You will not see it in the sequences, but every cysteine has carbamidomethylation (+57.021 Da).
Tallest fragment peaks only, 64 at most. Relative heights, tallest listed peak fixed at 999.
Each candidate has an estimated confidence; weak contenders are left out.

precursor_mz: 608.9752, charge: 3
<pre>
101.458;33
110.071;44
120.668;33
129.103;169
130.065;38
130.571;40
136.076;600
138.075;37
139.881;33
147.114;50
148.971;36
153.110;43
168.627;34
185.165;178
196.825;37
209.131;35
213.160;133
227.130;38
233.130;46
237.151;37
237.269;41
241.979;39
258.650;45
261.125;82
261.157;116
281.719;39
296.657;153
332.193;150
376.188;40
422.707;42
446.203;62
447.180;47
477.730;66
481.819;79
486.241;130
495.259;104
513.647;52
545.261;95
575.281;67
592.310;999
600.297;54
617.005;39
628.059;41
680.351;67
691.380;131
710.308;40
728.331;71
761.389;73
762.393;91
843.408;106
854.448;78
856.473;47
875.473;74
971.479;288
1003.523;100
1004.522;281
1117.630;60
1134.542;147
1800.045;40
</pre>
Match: KHWIDYQYVPYANK (confidence 99%)
PTMs: none
Molecular formula: C88H121N21O22
Monoisotopic mass: 1823.8995 Da
Error: +2.3 ppm
Protein match: Oviduct-specific glycoprotein (OVGP1, Q12889)
Protein positions: 311-324
Protein's organism: Homo sapiens
Observed mass: 1823.904 Da
Order not shown by the fragments: K1-D5
Peak identities: {"147.114": "y1", "261.157": "y2", "332.193": "y3", "495.259": "y4", "592.310": "y5", "296.657": "y5^2", "691.380": "y6", "854.448": "y7", "680.351": "b5", "843.408": "b6", "971.479": "b7", "486.241": "b7^2", "1134.542": "b8", "129.103": "y1-18", "575.281": "y5-17", "477.730": "b7-17^2", "233.130": "internal PY-28", "261.125": "internal PY", "446.203": "internal PYAN", "110.071": "immonium H", "136.076": "immonium Y"}

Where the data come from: Organism of origin: Homo sapiens. Proteins were subjected to digestion with trypsin. The fragmentation method was HCD.